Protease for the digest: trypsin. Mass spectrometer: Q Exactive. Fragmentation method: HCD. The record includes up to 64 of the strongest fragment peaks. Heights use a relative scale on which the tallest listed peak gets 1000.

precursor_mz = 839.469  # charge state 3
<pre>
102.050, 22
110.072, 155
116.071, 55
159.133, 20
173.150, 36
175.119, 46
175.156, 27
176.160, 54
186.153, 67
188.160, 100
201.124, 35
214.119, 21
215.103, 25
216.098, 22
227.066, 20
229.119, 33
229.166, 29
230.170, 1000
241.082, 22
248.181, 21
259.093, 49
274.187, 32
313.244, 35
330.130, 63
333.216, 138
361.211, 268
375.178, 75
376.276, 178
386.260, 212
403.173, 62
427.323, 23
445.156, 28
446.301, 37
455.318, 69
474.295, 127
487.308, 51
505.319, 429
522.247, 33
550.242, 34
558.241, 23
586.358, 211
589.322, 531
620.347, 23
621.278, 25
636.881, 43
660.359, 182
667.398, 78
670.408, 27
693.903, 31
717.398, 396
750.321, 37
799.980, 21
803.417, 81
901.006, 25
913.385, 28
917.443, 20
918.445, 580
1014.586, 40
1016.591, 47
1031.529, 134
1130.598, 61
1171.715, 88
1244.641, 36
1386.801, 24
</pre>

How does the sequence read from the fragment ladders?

The precursor at m/z 839.469 with charge 3+ has a neutral mass of 2515.385 Da.

y ions, from the C-terminus, starting at water plus a proton (19.018):
y1 376.276: +357.258 = K(+229.16)
y2 505.319: +129.043 = E
y3 620.347: +115.028 = D
y4 717.398: +97.051 = P
y6 1171.715: +454.317 = tentatively K(+229.16) + P, order unknown
y8 1386.801: +215.086 = tentatively N + T, or Q + S, order unknown
Gap from the last y ion to MH+: 1129.59 = an unresolved gap

Beginning at a proton (1.007), read the b ions from the N-terminus:
b1 361.211: +360.204 = M with the terminal +229.16
b2 474.295: +113.084 = L/I
b3 589.322: +115.027 = D
b4 660.359: +71.037 = A
b5 803.417: +143.058 = E(+14.02)
b6 918.445: +115.028 = D
b7 1031.529: +113.084 = L/I
b8 1130.598: +99.069 = V
b9 1244.641: +114.043 = N

From b 1244.641, y 1171.715 and the neutral mass: 101.04 = T

Partial sequence: [TMT6plex]-MLDAE[Methyl]DLVNT[gap 454.317]PDEK[TMT6plex]. Any L could be I.

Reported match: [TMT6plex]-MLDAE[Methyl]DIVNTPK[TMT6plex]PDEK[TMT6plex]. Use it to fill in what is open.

Gap 454.317 -> PK[TMT6plex] (454.311)
The peptide's calculated mass is 2515.381 Da.

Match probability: 0.90
Annotated peaks: 201.124: int. LD-28, 214.119: int. VN, 215.103: int. AE[Methyl], 216.098: int. NT, 229.119: int. LD, 230.170: intact tag, 241.082: int. E[Methyl]D-18, 259.093: int. E[Methyl]D, 330.130: int. DAE[Methyl], 333.216: a1, 361.211: b1, 376.276: y1, 427.323: int. PK[TMT6plex]-28, 445.156: int. DAE[Methyl]D, 446.301: a2, 455.318: int. PK[TMT6plex], 474.295: b2, 487.308: y2-18, 505.319: y2, 586.358: y6^2, 589.322: b3, 620.347: y3, 636.881: y7^2, 660.359: b4, 667.398: int. PK[TMT6plex]PD, 670.408: int. NTPK[TMT6plex], 693.903: y8^2, 717.398: y4, 799.980: y10^2, 803.417: b5, 918.445: b6, 1031.529: b7, 1130.598: b8, 1171.715: y6, 1244.641: b9, 1386.801: y8